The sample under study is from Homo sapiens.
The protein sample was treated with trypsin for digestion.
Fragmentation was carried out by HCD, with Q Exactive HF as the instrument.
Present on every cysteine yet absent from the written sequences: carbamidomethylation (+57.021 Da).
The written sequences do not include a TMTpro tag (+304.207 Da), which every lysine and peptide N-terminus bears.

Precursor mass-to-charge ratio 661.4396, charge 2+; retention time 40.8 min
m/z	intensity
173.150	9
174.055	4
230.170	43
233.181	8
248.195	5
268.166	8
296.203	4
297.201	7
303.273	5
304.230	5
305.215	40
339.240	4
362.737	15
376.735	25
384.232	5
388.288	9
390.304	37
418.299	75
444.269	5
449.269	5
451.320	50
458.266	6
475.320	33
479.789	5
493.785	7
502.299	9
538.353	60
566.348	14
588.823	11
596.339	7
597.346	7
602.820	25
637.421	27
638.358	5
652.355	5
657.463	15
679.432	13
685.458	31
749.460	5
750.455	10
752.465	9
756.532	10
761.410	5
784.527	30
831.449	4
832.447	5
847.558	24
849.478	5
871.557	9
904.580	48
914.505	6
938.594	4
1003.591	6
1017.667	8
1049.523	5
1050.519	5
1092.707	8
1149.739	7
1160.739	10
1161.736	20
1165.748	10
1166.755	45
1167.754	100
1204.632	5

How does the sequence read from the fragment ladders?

In neutral form, the 2+ precursor at m/z 661.4396 has a mass of 1320.865 Da.

The y series goes from the C-terminus, and its starting value is water plus a proton (19.018):
y1 451.320: +432.302 = K(+304.21)
y2 538.353: +87.033 = S
y3 637.421: +99.068 = V
y5 847.558: +210.137 = possibly L/I + P
y6 904.580: +57.022 = G
From the end of the y ladder to the whole peptide (MH+): 417.29 = L/I with the terminal +304.21

b ions in order from the N-terminus, measured from a proton (1.007):
b1 418.299: +417.292 = L/I with the terminal +304.21
b2 475.320: +57.021 = G
b4 685.458: +210.138 = possibly L/I + P
b5 784.527: +99.069 = V
b6 871.557: +87.030 = S
Last b ion to MH+ minus water: 432.30 = K(+304.21)

These singly charged ions give only part of the sequence: LG<gap 210.138>VSK. Each L may be isoleucine.

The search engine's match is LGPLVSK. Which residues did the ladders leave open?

210.138 Da is PL, whose residues add up to 210.137.
Its calculated mass is 1320.863 Da, and the precursor gives 1320.865.

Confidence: strong
Identified fragments: 418.30 = b1 | 538.35 = y2 | 451.32 = y1 | 904.58 = y6 | 305.22 = cleaved tag | 390.30 = a1 | 475.32 = b2 | 685.46 = b4 | 784.53 = b5 | 637.42 = y3 | 847.56 = y5 | 657.46 = a4 | 756.53 = a5 | 871.56 = b6 | 268.17 = internal GPL